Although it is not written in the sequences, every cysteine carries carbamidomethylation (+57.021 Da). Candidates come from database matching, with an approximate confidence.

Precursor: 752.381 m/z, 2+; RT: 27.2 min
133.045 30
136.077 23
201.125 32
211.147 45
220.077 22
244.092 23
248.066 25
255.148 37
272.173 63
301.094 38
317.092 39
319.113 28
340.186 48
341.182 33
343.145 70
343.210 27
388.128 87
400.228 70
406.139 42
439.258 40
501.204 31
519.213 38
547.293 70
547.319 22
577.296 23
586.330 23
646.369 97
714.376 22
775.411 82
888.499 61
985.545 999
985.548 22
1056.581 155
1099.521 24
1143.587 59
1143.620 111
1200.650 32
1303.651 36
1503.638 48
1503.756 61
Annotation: 133.05 is Imm-C(cam), 201.13 is b2, 255.15 is y2-NH3, 272.17 is y2, 340.19 is internal PLE, 343.15 is b3-H2O, 343.21 is y3, 400.23 is y4, 406.14 is internal SCSA, 439.26 is internal PLEV, 547.29 is y5, 586.33 is internal PLEVF, 646.37 is y6, 775.41 is y7, 888.50 is y8, 985.55 is y9, 1056.58 is y10, 1143.62 is y11, 1303.65 is y12
Proposed peptides:
#1 ISCSAPLEVFGAPR (confidence 0.99)
Elemental formula: C66H106N18O20S; Calculated mass: 1502.7551 Da; Explained intensity: 74%; Bonds covered: 11 of 13; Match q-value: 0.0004; Order not shown by the fragments: I1-S2, P13-R14

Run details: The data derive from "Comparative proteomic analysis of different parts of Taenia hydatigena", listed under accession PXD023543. The biological source of the sample is Taenia hydatigena. The study compares the proteomes of two parts of the larval cyst (Cysticercus tenuicollis) of the canine tapeworm Taenia hydatigena: the scolex (CS) and the cyst without the scolex (CWS). The cysts were collected from the mesentery of slaughtered sheep and profiled by label-free LC-MS/MS, with selected proteins validated by Western blotting. Cyst parts ground in liquid nitrogen with protease inhibitors, centrifuged, filtered; SDS-PAGE, gel bands in-gel digested; nanoLC-MS/MS on LTQ Orbitrap Velos, DDA top 8, HCD; Mascot search against Taenia solium database, iBAQ label-free quantification. Enzymatic digestion was performed using trypsin.